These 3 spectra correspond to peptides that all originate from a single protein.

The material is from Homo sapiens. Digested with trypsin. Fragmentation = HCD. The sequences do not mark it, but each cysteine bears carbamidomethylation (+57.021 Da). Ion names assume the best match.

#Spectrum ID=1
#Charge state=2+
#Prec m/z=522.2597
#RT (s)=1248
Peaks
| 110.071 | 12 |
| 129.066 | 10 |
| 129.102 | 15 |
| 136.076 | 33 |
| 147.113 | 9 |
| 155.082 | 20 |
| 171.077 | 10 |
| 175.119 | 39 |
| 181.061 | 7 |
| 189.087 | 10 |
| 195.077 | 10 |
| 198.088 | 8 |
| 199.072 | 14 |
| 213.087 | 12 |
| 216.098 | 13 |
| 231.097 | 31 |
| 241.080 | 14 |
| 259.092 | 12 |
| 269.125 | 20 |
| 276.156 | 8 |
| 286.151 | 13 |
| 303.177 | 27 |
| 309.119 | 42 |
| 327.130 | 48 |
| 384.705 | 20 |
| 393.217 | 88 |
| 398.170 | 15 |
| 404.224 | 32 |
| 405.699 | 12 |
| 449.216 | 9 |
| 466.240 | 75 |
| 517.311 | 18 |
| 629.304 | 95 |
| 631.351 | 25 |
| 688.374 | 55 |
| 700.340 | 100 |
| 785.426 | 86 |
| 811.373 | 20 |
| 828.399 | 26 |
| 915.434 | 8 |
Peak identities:
mz,ion
175.12,y1 +R
303.18,y2 +Q
404.22,y3 +T
517.31,y4 +I
631.35,y5 +N
688.37,y6 +G
785.43,y7 +P
393.22,y7++
259.09,b2 +EE
286.15,y2-NH3
384.71,y7-NH3++
241.08,b2-H2O
231.10,a2
155.08,internal PG
269.13,internal PGN
398.17,internal EPGN
Peptide matches:
- EEPGNITQR, 0.99

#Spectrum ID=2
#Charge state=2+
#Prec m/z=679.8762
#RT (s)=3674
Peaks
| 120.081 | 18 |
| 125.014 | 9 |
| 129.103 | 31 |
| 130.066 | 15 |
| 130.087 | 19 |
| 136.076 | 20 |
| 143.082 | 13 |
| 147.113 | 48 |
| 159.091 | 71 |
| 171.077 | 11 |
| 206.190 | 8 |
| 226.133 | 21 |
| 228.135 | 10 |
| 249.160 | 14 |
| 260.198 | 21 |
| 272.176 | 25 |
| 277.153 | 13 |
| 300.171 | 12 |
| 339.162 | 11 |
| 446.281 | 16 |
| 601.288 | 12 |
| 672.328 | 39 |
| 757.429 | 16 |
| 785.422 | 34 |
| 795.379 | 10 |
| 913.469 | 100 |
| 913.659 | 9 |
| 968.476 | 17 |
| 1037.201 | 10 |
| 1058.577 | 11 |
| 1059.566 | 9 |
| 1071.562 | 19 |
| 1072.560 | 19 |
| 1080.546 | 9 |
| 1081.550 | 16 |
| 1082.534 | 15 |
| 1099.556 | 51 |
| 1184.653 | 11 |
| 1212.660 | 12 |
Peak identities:
mz,ion
147.11,y1 +K
260.20,y2 +I
446.28,y3 +W
601.29,b5
672.33,b6 +A
785.42,b7 +I
913.47,b8 +Q
1099.56,b9 +W
1212.66,b10 +I
129.10,y1-H2O
130.09,y1-NH3
1184.65,y10-H2O
1081.55,b9-H2O
1082.53,b9-NH3
1071.56,a9
272.18,internal WI-CO
300.17,internal WI
159.09,imm. W
1072.56,a9 iso1
Peptide matches:
- RDVTEAIQWIK, 0.99

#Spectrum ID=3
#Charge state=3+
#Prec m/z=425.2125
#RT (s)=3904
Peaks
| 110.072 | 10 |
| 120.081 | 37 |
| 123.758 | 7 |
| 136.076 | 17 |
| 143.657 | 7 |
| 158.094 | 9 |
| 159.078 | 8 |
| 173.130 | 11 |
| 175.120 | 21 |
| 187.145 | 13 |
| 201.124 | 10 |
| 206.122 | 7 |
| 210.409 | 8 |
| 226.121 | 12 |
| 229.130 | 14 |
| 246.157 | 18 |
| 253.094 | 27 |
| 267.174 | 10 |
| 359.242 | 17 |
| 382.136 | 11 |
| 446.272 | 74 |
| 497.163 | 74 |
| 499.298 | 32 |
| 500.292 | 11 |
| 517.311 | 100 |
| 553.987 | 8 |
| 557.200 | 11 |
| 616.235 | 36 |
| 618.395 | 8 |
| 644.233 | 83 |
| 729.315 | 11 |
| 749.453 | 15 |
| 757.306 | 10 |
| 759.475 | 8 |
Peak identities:
mz,ion
175.12,y1 +R
246.16,y2 +A
359.24,y3 +L
446.27,y4 +S
517.31,y5 +A
253.09,b2 +DH
382.14,b3 +E
497.16,b4 +D
644.23,b5 +F
158.09,y1-NH3
229.13,y2-NH3
499.30,y5-H2O
616.24,a5
159.08,internal AS
173.13,internal SL-CO
201.12,internal SL
110.07,imm. H
120.08,imm. F
Peptide matches:
- DHEDFLASLAR, 0.99

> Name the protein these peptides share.
Spectrin alpha chain, erythrocytic 1 (SPTA1, P02549).